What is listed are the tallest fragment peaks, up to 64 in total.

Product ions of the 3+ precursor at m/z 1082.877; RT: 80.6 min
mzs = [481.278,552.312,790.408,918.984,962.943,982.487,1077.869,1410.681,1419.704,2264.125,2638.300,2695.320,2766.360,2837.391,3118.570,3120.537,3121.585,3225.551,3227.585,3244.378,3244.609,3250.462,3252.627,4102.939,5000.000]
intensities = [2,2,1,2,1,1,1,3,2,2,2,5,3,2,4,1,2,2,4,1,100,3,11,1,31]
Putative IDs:
1. AGPALAAGC[Carbamidomethyl]TIVIKPAEDTPYSC[Carbamidomethyl]LALC[Carbamidomethyl]DLAK (probable, 90%)
Modifications: carbamidomethylation on C9, carbamidomethylation on C23 and carbamidomethylation on C27; Monoisotopic mass: 3245.6134 Da; Explained intensity: 14%; Bonds covered: 8 of 30; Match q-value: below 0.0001; Residues the ladder does not order: A1-G2, P3-L5, C9-I11, V12-T19, P20-L24, A25-K31
Interpreted peaks:
2695.32 y24
3118.57 y29
1410.68 y12
2766.36 y25
552.31 b7
2837.39 y26
918.98 b19^2
2638.30 y23
481.28 b6
2264.13 y20
790.41 y7

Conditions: organism=Adineta vaga. For digestion, trypsin was used. Spectra from timsTOF Pro.